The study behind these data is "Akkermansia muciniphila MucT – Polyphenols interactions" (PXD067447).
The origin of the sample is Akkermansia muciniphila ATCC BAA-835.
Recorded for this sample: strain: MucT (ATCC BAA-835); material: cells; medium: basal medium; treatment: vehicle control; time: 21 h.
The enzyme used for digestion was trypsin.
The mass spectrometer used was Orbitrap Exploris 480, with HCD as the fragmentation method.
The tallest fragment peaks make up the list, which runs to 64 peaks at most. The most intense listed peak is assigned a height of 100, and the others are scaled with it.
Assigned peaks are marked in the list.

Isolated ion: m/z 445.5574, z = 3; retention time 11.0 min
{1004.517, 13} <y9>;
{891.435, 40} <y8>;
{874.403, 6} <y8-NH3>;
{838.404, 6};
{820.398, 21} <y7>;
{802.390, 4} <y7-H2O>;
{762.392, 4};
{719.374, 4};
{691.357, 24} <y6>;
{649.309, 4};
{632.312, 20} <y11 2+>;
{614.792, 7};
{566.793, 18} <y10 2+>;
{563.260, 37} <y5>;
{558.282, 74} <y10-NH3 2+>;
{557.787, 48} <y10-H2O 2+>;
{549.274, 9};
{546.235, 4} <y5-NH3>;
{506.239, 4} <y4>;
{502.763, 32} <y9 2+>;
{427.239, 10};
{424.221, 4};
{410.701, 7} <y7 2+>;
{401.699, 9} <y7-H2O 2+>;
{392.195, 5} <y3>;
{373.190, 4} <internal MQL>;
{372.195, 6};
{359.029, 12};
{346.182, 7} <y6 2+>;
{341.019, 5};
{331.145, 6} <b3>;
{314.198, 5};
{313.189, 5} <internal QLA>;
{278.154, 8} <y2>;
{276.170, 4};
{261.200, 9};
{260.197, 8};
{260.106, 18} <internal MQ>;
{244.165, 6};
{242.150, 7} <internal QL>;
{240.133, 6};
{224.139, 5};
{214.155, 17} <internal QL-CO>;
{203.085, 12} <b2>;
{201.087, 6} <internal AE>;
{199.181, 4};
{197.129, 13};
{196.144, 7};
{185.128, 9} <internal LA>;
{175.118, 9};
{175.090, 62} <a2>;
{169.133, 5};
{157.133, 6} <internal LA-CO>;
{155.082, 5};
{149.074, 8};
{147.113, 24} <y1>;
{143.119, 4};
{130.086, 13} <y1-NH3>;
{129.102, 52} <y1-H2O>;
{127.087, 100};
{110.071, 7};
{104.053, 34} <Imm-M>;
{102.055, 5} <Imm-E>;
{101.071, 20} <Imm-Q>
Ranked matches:
* AMQLAEKGNNMK - high
Chemical formula: C54H95N17O18S2
Mass error: +1.6 ppm
Matched intensity: 71%
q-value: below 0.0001
From protein: Alpha-2-macroglobulin domain protein (Amuc_1565, B2ULJ9)
Residues: 172-183
Organism: Akkermansia muciniphila
Measured neutral mass: 1333.650 Da